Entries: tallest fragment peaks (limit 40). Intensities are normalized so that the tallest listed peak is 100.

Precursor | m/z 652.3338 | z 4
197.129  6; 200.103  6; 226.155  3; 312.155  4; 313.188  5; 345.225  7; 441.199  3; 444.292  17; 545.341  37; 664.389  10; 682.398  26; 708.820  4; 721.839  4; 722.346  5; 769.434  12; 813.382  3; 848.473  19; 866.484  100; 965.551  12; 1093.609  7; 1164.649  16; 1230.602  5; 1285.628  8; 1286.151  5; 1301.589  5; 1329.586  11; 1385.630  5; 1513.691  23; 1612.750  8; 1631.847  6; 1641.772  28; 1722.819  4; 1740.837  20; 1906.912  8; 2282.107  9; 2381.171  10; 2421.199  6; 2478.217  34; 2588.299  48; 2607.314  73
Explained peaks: [(345.225, "y3 +VAR"), (444.292, "y4 +V"), (545.341, "y5 +T"), (682.398, "y6 +H"), (769.434, "y7 +S"), (866.484, "y8 +P"), (965.551, "y9 +V"), (1093.609, "y10 +Q"), (1164.649, "y11 +A"), (1631.847, "y14 +C[+57.0215]H[+57.0215]L"), (2282.107, "y19"), (2381.171, "y20 +V"), (2478.217, "y21 +P"), (226.155, "b2 +KP"), (1329.586, "b10"), (721.839, "b11(2+) +L"), (1641.772, "b13 +AQ"), (1740.837, "b14 +V"), (664.389, "y6-18"), (848.473, "y8-18"), (1230.602, "y21-18(2+)"), (1722.819, "b14-18"), (1906.912, "b16-18"), (1301.589, "a10"), (197.129, "internal PV"), (200.103, "internal AQ"), (312.155, "internal PVD"), (313.188, "internal LAQ"), (441.199, "internal PVDE"), (722.346, "b11(2+) iso1")]
Candidates:
- KPVDEYKDC[+57.0215]H[+57.0215]LAQVPSHTVVAR (weak, 45%)
- KPVDEYK[+57.0215]DC[+57.0215]HLAQVPSHTVVAR (very weak, 10%)
- KPVDE[+57.0215]YKDC[+57.0215]HLAQVPSHTVVAR (very weak, 5%)
Same sequence; the site is what is uncertain.

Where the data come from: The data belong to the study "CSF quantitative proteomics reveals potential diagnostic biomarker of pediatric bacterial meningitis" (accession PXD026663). The sample under study is from Homo sapiens. Enzyme: trypsin. Recorded on Q Exactive. Fragment peaks have been charge-reduced to 1+ wherever their charge could be determined.